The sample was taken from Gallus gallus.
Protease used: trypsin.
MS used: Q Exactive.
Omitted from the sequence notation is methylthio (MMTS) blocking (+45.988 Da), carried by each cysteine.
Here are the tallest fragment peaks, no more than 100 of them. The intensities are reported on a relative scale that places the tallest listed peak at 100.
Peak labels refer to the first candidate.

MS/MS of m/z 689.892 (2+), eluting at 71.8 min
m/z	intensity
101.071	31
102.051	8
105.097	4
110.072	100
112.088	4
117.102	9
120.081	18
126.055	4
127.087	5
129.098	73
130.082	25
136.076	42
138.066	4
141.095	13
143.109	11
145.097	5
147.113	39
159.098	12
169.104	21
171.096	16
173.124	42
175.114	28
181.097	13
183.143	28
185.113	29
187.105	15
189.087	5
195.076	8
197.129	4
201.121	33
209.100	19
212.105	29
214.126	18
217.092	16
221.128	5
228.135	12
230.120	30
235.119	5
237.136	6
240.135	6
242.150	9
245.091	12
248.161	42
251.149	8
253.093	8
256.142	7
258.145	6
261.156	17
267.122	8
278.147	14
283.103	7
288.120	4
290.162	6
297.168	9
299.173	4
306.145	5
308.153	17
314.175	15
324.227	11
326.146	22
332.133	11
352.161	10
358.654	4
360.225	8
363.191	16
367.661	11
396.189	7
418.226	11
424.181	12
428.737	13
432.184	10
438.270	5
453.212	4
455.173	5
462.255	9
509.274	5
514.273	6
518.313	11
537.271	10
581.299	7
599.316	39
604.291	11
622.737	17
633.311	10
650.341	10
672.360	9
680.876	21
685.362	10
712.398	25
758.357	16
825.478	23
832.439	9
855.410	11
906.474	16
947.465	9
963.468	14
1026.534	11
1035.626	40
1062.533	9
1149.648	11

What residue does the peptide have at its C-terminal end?
Lysine (K)

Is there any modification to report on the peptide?
No, nothing to report.

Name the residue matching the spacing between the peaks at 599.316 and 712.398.
Observed 113.082, residue mass 113.084, matched to leucine or isoleucine (L/I).

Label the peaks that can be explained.
imm. H = 110.072 | y(2)+ = 248.161 | y(9)+ = 1035.626 | y(1)+ = 147.113 | y(5)+ = 599.316 | a(1)+ = 101.071 | b(2)-H2O+ = 212.105 | y(6)+ = 712.398 | y(7)+ = 825.478 | b(3)-H2O+ = 326.146 | precursor-H2O++ = 680.876 | y(3)+ = 363.191 | b(4)-NH3+ = 424.181 | y(10)+ = 1149.648 | int PLL = 324.227 | y(9)++ = 518.313 | int HVD = 352.161 | b(5)-NH3+ = 537.271 | y(4)+ = 462.255 | y(5)-H2O+ = 581.299 | int NPLL = 438.270 | int HVDT = 453.212

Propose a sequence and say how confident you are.
1. QTNPLLIHVDTK (good, 90%)

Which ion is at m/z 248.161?
The ion y(2)+ accounts for m/z 248.161: the last 2 residues (TK), charge 1+.

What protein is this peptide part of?
Prolyl endopeptidase (PREP, A0A8V0YJW4), residues 718 to 729 (shared; other genes: 1).